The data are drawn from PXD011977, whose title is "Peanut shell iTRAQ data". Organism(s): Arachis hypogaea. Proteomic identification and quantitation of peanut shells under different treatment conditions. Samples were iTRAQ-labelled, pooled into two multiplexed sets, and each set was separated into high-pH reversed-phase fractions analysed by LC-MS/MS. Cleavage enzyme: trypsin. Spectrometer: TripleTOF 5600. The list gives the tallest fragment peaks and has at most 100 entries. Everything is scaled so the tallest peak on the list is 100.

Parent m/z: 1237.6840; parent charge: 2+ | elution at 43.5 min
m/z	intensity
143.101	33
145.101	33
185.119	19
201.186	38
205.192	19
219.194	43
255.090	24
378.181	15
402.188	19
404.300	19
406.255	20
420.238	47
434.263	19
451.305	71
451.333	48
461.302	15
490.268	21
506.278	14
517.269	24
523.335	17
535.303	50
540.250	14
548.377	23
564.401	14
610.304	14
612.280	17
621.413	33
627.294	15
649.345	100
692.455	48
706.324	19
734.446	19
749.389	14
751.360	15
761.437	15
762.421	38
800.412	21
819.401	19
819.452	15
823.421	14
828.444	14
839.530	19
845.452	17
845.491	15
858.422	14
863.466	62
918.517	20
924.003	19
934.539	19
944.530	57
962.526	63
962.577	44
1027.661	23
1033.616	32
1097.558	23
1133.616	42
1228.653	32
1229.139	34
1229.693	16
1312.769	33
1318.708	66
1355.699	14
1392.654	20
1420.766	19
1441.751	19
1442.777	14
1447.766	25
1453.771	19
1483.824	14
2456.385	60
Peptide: [+304.2054]-TENLTVAEGVESTFAGLK[+304.2054]
Reliability: 99%
Lower-ranked matches: none
Modifications: an iTRAQ 8-plex tag on the N-terminus and an iTRAQ 8-plex tag on K18
Molecular formula: C95[13C]14H180N26[15N]2O36
Explained intensity: 36%
Bond coverage: 13 of 17
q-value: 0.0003
Protein: Eukaryotic translation initiation factor 2 subunit beta (Ahy_B01g051586, A0A445AMK2)
Protein positions: 46-63
Neutral mass: 2473.353 Da
Peak identities:
ion	m/z
y2	564.401
y3	621.413
y4	692.455
y5	839.530
y11	1441.751
b1	406.255
b2	535.303
b3	649.345
b4	762.421
b5	863.466
b6	962.526
b10	1318.708
b11	1447.766
b5-H2O	845.452
b6-H2O	944.530
precursor-H2O^2+	1228.653
precursor-NH3^2+	1229.139